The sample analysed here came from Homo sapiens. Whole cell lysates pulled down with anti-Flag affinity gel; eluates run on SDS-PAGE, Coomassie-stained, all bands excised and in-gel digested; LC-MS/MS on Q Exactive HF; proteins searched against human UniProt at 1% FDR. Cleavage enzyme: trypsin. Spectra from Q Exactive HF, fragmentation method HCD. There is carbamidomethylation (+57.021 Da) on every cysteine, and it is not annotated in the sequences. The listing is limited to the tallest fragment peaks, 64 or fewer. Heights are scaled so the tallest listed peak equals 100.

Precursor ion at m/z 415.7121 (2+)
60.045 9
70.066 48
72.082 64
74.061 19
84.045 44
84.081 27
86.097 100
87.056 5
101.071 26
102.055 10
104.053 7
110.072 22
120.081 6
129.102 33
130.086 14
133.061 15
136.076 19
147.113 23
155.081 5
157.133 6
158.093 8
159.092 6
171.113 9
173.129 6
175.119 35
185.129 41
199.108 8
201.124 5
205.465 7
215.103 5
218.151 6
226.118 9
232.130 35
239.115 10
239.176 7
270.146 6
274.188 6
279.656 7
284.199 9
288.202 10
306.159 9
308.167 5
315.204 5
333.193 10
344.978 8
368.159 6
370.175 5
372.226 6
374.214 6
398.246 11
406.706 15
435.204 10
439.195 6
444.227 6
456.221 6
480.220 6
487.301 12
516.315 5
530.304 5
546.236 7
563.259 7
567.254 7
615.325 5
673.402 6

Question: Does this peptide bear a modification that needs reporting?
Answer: No, there is none to report.

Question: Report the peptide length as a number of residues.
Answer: Peptide length = 7 residues.

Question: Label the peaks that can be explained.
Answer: 147.113 y1 +K; 333.193 y2 +W; 279.656 y4²⁺ +PQ; 615.325 y5 +G; 308.167 y5²⁺; 370.175 b4; 129.102 y1-H2O; 130.086 y1-NH3; 444.227 y3-NH3; 480.220 b5-H2O; 101.071 a1; 406.706 prec-H2O²⁺; 60.045 S immonium; 70.066 P immonium; 84.045 Q-NH3 immonium; 84.081 K-NH3 immonium; 159.092 W immonium

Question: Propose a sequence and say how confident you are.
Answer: {"QSGPQWK": "99%"}

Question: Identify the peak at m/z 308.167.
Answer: m/z 308.167 = y5²⁺; the last 5 residues (GPQWK), charge 2+.